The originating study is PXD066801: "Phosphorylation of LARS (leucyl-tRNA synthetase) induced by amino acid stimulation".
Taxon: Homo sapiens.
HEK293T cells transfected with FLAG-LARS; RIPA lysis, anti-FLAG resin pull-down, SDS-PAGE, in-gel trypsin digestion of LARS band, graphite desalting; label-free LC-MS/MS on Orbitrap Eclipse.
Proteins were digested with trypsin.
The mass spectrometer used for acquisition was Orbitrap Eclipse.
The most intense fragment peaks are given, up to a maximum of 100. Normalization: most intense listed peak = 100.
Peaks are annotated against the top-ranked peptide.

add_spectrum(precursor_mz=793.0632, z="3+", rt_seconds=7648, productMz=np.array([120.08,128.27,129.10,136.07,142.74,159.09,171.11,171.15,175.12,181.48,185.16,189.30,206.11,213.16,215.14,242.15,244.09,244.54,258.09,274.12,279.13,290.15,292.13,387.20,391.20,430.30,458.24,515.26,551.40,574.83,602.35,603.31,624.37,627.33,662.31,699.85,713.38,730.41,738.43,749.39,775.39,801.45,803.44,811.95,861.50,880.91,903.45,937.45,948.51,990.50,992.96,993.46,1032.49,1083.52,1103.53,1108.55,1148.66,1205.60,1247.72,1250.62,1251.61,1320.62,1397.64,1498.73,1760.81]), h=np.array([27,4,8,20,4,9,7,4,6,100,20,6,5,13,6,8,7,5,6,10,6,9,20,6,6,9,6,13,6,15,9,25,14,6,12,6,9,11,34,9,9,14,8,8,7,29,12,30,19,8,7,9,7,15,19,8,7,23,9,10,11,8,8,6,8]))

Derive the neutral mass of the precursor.
2376.168 Da, found by subtracting 1.00728 from the m/z and multiplying the difference by 3.

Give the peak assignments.
y1 (175.12) | y2 (290.15) | y5 (662.31) | y6 (775.39) | y7 (903.45) | y8 (1032.49) | y9 (1103.53) | y10 (1250.62) | y12 (1498.73) | y14 (1760.81) | y14²⁺ (880.91) | y15²⁺ (937.45) | b2 (213.16) | y4-H2O (515.26) | y16-NH3²⁺ (992.96) | a2 (185.16) | int(VYQ) (391.20) | F immonium (120.08) | Y immonium (136.07) | y16-NH3²⁺ 13C (993.46)

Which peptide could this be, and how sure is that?
LVYQIFDTFFAEQIEKDDR
Confidence: near certain
Not ruled out: n/a
Likely co-fragmented peptide: KLWHQLTLQVLDFVQDPC(cam)FAQGDGLIK/4 at m/z 793.17, with y4 (430.30) | y7 (730.41) | y8 (801.45) | y9 (948.51) | y10 (1108.55) | b9 (1148.66) | y11 (1205.60) | b10 (1247.72) | y12 (1320.62)